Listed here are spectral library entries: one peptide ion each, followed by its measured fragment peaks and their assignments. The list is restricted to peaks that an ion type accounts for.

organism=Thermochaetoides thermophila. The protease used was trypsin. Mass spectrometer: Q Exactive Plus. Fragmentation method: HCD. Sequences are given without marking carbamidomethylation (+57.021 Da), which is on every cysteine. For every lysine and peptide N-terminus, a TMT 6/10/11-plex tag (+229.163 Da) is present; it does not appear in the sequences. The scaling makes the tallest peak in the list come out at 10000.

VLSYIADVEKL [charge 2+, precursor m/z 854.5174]
136.075  3124 = Y immonium,
230.169  10000 = intact tag,
301.242  2827 = a1,
329.238  8812 = b1,
442.321  9754 = b2,
489.358  3830 = y2,
529.353  1592 = b3,
717.472  2236 = y4,
788.968  1166 = b10^2+,
805.500  1885 = b5,
991.556  2331 = b7,
1266.704  1808 = y9,
1379.795  2247 = y10
Posterior probability: 0.99